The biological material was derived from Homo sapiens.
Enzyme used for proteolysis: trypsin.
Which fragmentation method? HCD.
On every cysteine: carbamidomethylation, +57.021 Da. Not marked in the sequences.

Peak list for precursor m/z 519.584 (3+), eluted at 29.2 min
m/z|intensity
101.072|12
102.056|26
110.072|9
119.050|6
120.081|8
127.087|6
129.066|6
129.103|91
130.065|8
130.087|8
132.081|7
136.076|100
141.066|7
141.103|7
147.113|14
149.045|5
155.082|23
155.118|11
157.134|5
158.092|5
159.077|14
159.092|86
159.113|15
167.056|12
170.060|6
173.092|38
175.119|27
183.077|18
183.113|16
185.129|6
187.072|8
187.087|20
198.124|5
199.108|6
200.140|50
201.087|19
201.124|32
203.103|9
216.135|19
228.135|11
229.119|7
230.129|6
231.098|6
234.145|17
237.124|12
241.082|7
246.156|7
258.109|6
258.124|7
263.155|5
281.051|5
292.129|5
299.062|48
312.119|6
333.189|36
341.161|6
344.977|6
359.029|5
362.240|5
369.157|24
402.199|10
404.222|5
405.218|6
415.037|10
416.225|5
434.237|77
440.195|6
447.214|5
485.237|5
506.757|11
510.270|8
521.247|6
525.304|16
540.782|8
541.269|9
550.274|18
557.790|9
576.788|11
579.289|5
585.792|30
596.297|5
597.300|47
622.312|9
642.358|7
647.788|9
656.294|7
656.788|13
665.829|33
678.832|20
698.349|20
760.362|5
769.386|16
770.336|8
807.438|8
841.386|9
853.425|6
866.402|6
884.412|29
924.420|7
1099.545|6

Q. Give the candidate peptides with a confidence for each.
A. EAWASKDATYTSAR (prob. 99%)

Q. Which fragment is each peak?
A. 175.119 y_1; 246.156 y_2; 333.189 y_3; 434.237 y_4; 597.300 y_5; 698.349 y_6; 769.386 y_7; 884.412 y_8; 506.757 y_9(2+); 1099.545 y_10; 550.274 y_10(2+); 585.792 y_11(2+); 678.832 y_12(2+); 201.087 b_2; 656.294 b_12(2+); 158.092 y_1-NH3; 416.225 y_4-H2O; 579.289 y_5-H2O; 341.161 y_6-NH3(2+); 866.402 y_8-H2O; 541.269 y_10-H2O(2+); 576.788 y_11-H2O(2+); 183.077 b_2-H2O; 369.157 b_3-H2O; 440.195 b_4-H2O; 841.386 b_8-H2O; 647.788 b_12-NH3(2+); 102.056 a_1; 173.092 a_2; 141.066 int(AS-H2O); 159.077 int(AS); 187.072 int(DA); 198.124 int(SK-H2O); 216.135 int(SK); 230.129 int(AW-CO); 258.124 int(AW); 402.199 int(ASKD); 136.076 immonium Y; 159.092 immonium W